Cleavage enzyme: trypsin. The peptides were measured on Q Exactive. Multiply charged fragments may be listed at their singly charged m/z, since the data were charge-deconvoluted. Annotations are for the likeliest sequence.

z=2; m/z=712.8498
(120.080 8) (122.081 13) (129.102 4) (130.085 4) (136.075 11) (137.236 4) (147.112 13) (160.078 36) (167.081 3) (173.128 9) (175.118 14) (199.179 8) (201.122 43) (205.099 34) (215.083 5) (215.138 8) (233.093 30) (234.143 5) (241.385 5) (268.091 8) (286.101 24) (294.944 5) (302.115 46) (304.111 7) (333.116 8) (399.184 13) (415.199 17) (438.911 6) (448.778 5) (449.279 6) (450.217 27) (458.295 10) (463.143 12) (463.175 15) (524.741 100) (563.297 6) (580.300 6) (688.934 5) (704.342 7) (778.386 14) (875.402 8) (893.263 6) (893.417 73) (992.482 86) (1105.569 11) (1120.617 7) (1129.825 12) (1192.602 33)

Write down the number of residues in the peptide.
Residues: 13.

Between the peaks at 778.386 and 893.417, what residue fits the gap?
The two peaks differ by 115.031; this matches aspartate (D), residue mass 115.027.

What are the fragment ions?
129.102: y1-18 | 130.085: y1-17 | 147.112: y1 | 173.128: SL-28 internal | 201.122: SL internal | 205.099: a2 | 215.083: b2-18 | 215.138: TL internal | 233.093: b2 | 234.143: y2 | 286.101: SES-18 internal | 302.115: b3-18 | 304.111: SES internal | 415.199: b4-18 | 450.217: y4 | 563.297: y5 | 704.342: prec-17^2 | 778.386: y7 | 875.402: y8-18 | 893.417: y8 | 992.482: y9 | 1105.569: y10 | 1192.602: y11

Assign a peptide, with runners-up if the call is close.
MTSLVDNTLSESK
Match probability: 99%

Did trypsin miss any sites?
There are none.